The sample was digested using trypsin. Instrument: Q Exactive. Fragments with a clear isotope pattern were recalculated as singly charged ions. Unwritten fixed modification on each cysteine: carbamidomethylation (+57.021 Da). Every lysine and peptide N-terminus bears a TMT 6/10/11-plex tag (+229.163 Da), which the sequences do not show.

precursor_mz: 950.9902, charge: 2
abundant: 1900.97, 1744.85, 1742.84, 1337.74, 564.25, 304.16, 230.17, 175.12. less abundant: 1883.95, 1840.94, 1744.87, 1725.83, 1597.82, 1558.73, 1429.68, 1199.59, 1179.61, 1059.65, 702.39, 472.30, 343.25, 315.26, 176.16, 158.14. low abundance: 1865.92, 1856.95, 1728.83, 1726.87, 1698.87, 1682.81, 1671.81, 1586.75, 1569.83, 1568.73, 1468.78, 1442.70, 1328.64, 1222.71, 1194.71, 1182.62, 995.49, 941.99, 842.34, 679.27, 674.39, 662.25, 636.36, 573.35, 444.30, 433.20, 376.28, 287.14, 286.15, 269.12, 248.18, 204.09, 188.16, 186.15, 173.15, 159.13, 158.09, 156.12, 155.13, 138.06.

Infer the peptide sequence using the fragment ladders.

A neutral mass of 1899.966 Da follows from the precursor at m/z 950.9902 with charge 2+.

y fragments, read from the C-terminus, starting with one water and one proton (19.018):
y1 175.12: +156.10 = R
y2 304.16: +129.04 = E
y3 433.20: +129.04 = E
y4 564.25: +131.05 = M
y5 679.27: +115.02 = D
y6 842.34: +163.07 = Y
y7 1199.59: +357.25 = K(+229.16)
y8 1328.64: +129.05 = E
y9 1429.68: +101.04 = T
y10 1558.73: +129.05 = E
Remainder from the last y ion to MH+: 342.24 = L/I with the terminal +229.16

The b series goes from the N-terminus, and its starting value is a proton (1.007):
b1 343.25: +342.24 = L/I with the terminal +229.16
b2 472.30: +129.05 = E
b3 573.35: +101.05 = T
b4 702.39: +129.04 = E
b5 1059.65: +357.26 = K(+229.16)
b6 1222.71: +163.06 = Y
b7 1337.74: +115.03 = D
b8 1468.78: +131.04 = M
b9 1597.82: +129.04 = E
b10 1726.87: +129.05 = E
Mass difference, last b ion to MH+ minus H2O: 156.09 = R

The spectrum is assigned to LETEKYDMEER, calculated mass 1899.965 Da. Caveat: nothing in these steps tells L from I.

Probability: 99%
Identified fragments: 175.12 y1 | 304.16 y2 | 433.20 y3 | 564.25 y4 | 679.27 y5 | 842.34 y6 | 1199.59 y7 | 1328.64 y8 | 1429.68 y9 | 1558.73 y10 | 343.25 b1 | 472.30 b2 | 573.35 b3 | 702.39 b4 | 1059.65 b5 | 1222.71 b6 | 1337.74 b7 | 1468.78 b8 | 1597.82 b9 | 1726.87 b10 | 158.09 y1-NH3 | 286.15 y2-H2O | 287.14 y2-NH3 | 662.25 y5-NH3 | 315.26 a1 | 444.30 a2 | 674.39 a4 | 1194.71 a6 | 1569.83 a9 | 1698.87 a10 | 941.99 parent-H2O++ | 1900.97 parent | 636.36 internal-KYD | 230.17 whole tag